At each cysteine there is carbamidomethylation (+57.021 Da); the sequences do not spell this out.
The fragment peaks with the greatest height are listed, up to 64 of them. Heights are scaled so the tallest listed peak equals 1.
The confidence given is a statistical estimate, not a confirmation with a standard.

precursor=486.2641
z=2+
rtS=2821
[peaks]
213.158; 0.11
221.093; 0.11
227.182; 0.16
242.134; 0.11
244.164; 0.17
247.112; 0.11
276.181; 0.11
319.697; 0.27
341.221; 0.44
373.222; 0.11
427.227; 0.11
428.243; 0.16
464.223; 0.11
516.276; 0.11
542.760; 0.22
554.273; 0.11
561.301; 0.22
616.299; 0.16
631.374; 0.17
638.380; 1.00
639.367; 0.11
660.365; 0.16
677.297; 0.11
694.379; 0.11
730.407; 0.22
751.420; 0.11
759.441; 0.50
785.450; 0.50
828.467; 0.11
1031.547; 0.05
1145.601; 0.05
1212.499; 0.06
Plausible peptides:
1. GEFPLSPPK, 0.99
Mods: none
Chemical formula: C46H70N10O13
Theoretical neutral mass: 970.5124 Da
Error: +1.3 ppm
Matched intensity: 41%
Bond coverage: 5 of 8
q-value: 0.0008
Observed mass: 970.514 Da
Marked peaks: [(638.380, "y6"), (785.450, "y7"), (341.221, "y3"), (319.697, "y6(2+)"), (244.164, "y2"), (428.243, "y4")]

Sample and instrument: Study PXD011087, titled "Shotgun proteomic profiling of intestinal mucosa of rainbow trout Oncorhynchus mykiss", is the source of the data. Source organism: Oncorhynchus mykiss. The sample: material: posterior intestinal mucosa; treatment: Yersinia ruckeri biotype 1 (CSF007-82) bath exposure; time: 3 days post exposure; extract: FASP tryptic digest. Enzyme used for proteolysis: trypsin. The measurements were made on TripleTOF 5600.